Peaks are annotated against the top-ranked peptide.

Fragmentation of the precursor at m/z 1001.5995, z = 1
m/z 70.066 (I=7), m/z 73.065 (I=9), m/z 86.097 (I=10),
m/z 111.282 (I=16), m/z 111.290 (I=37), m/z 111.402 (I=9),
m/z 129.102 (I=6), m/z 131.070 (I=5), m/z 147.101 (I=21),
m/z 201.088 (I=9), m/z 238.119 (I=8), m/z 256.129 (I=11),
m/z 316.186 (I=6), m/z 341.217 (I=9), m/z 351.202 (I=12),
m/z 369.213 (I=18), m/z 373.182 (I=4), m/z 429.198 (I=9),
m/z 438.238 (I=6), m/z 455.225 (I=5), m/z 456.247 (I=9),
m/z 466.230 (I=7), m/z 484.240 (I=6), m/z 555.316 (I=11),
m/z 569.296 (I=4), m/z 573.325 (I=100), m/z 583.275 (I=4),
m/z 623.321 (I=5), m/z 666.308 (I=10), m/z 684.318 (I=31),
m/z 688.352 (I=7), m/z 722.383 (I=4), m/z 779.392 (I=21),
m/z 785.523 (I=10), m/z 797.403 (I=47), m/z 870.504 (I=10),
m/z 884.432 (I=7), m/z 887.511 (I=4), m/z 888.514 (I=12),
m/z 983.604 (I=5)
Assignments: 785.523 = y7; 373.182 = b3 +SER; 870.504 = b8; 455.225 = b4-17; 983.604 = precursor-18; 86.097 = imm. L/I
Best candidate: SERVVSVLL (confidence 0.90)
Molecular formula: C44H80N12O14 | Precursor error: +0.5 ppm | Backbone bonds with an ion: 3 of 8 | Protein: Succinate dehydrogenase [ubiquinone] cytochrome b small subunit, mitochondrial (SDHD, O14521) | Protein positions: 68-76 | Species: Homo sapiens | Order not shown by the fragments: S1-E2, V4-L8

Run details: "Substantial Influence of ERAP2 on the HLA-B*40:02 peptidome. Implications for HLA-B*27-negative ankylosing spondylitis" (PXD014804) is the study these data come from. The sample comes from Homo sapiens. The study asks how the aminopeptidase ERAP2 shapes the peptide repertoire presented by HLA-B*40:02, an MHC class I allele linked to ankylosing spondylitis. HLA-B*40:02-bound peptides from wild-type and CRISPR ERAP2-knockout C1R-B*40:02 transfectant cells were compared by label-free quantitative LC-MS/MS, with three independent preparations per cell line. Proteolytic digestion was not part of the sample preparation. Run on Q Exactive, fragmented with HCD.